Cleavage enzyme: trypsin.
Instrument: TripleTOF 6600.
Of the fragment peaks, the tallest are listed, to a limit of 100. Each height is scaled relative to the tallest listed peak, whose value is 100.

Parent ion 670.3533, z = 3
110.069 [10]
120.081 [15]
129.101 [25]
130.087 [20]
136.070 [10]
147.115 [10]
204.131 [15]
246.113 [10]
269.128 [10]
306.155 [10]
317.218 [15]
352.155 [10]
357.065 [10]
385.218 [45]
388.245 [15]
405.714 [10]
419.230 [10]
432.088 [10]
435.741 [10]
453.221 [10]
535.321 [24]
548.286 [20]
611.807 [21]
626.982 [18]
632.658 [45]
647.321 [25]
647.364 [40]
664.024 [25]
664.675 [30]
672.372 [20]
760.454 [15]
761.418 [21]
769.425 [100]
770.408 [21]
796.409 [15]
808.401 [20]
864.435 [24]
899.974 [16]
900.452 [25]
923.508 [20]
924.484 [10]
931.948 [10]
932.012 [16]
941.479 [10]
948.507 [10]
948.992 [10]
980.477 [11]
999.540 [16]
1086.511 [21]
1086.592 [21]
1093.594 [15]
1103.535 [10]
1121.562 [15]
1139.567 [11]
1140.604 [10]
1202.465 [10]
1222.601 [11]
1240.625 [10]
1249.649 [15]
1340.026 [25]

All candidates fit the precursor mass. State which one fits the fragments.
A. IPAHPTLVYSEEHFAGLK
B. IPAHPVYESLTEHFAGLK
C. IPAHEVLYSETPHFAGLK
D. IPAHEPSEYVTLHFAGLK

Candidate C: IPAHEVLYSETPHFAGLK. The number of matched b and y ions is 10 for A, 10 for B, 22 for C and 11 for D.

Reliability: near certain, 99%
Marked peaks: {"147.115": "y1", "317.218": "y3", "388.245": "y4", "535.321": "y5", "672.372": "y6", "769.425": "y7", "385.218": "y7²⁺", "435.741": "y8²⁺", "999.540": "y9", "1086.592": "y10", "1249.649": "y11", "864.435": "y15²⁺", "899.974": "y16²⁺", "948.507": "y17²⁺", "632.658": "y17³⁺", "419.230": "b4", "548.286": "b5", "647.364": "b6", "760.454": "b7", "923.508": "b8", "1139.567": "b10", "1240.625": "b11", "931.948": "b17²⁺", "129.101": "y1-H2O", "130.087": "y1-NH3", "1121.562": "b10-H2O", "1222.601": "b11-H2O", "611.807": "b11-H2O²⁺", "664.675": "prec-NH3³⁺", "306.155": "internal PAH", "453.221": "internal PHFA", "110.069": "immonium H", "120.081": "immonium F"}